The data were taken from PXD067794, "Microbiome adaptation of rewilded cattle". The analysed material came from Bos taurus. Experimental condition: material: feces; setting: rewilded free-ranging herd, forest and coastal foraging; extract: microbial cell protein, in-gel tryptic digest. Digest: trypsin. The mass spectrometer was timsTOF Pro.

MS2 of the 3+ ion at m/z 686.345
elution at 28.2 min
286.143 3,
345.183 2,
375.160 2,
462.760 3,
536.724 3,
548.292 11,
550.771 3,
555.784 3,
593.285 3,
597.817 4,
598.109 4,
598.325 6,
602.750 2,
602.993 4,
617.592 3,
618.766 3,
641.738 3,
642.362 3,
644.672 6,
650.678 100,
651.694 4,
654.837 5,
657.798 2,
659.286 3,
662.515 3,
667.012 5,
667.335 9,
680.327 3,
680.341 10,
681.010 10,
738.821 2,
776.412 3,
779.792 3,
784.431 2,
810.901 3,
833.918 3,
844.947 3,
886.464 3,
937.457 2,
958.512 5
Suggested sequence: GSVFLRNPSHVNELC(cam)SP(ox)K - 0.30
Neutral mass: 2056.013 Da
Labelled peaks: 833.918 is y14(2+); 667.335 is y17(3+); 958.512 is b9; 548.292 is b10(2+); 597.817 is b11(2+); 654.837 is b12(2+); 642.362 is b6-H2O; 680.341 is p-H2O(3+)